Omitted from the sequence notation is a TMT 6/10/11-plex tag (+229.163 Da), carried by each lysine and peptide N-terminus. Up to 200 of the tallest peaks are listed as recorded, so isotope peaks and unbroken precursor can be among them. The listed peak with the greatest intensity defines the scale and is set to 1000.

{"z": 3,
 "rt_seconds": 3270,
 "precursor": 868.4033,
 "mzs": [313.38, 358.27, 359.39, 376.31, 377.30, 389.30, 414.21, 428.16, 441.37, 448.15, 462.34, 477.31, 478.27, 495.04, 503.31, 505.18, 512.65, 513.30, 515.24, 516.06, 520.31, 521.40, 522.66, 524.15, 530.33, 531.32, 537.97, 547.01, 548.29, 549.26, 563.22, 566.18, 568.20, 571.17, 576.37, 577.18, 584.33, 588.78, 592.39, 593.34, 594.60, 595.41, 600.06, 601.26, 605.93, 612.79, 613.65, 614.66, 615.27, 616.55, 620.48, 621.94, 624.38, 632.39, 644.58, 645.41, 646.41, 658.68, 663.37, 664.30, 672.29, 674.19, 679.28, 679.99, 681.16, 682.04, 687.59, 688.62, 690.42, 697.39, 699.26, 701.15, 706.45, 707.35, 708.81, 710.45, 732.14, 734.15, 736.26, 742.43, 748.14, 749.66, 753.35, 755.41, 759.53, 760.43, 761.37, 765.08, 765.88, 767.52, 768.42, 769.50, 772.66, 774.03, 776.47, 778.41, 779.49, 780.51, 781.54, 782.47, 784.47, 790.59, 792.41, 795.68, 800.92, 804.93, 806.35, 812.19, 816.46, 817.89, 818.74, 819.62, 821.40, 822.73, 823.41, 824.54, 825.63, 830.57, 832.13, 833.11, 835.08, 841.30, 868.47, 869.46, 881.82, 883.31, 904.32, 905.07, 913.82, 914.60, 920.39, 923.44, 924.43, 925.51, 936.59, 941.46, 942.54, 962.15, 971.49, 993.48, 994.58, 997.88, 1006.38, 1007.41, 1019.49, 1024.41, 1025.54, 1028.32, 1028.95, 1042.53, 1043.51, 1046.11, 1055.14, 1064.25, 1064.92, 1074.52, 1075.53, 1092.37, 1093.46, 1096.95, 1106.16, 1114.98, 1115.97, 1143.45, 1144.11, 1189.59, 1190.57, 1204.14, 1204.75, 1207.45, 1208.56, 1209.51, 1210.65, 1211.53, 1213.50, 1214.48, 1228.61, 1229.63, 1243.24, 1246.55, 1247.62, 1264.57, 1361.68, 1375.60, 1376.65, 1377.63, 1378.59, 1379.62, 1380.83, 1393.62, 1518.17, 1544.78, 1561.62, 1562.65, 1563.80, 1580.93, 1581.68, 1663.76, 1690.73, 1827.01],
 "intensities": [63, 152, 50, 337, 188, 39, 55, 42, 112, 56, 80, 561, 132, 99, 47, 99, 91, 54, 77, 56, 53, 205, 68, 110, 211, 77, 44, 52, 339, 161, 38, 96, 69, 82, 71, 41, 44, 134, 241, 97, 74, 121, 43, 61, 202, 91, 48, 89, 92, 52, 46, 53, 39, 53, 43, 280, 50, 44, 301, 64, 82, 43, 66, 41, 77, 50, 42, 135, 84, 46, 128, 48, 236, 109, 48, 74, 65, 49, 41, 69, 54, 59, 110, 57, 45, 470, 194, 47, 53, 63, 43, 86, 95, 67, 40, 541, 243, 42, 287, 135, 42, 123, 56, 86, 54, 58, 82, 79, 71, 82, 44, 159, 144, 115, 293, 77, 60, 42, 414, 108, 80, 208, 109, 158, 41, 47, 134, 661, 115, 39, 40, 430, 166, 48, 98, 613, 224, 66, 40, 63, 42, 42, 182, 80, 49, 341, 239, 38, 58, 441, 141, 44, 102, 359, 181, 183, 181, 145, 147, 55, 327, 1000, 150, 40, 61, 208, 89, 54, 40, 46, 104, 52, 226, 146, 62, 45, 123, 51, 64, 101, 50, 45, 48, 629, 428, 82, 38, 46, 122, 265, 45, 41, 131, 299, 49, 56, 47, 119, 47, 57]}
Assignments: [(376.31, "y1 +K"), (477.31, "y2 +T"), (548.29, "y3 +A"), (663.37, "y4 +D"), (778.41, "y5 +D"), (941.46, "y6 +Y"), (1042.53, "y7 +T"), (1228.61, "y8 +W"), (1006.38, "y16^2"), (358.27, "b1 +Q"), (592.39, "b3 +YA"), (706.45, "b4 +N"), (821.40, "b5 +D"), (1074.52, "b8 +N(-nh3)GV"), (1189.59, "b9 +D"), (595.41, "b9^2"), (1246.55, "b10 +G"), (1375.60, "b11 +E"), (688.62, "b11^2"), (1561.62, "b12 +W"), (781.54, "b12^2"), (832.13, "b13^2 +T"), (1064.25, "b17^2"), (530.33, "y3-H2O"), (645.41, "y4-H2O"), (760.43, "y5-H2O"), (923.44, "y6-H2O"), (503.31, "b2-H2O"), (1055.14, "b17-H2O^2"), (359.39, "b1 iso1"), (478.27, "y2 iso1"), (549.26, "y3 iso1"), (593.34, "b3 iso1"), (664.30, "y4 iso1"), (707.35, "b4 iso1"), (779.49, "y5 iso1"), (942.54, "y6 iso1"), (1043.51, "y7 iso1"), (1190.57, "b9 iso1"), (1229.63, "y8 iso1"), (1247.62, "b10 iso1"), (1376.65, "b11 iso1")]
First choice: QYANDN(-nh3)GVDGEWTYDDATK - tentative, 60%

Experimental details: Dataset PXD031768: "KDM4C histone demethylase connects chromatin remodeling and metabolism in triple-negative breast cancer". The sample is from Homo sapiens. Sample conditions: extract: KDM4C chromatin immunoprecipitation (RIME). Digestion: trypsin. The instrument in this experiment was LTQ Orbitrap Velos; ions were fragmented by CID. Expect fragment mass errors of up to 0.5 m/z.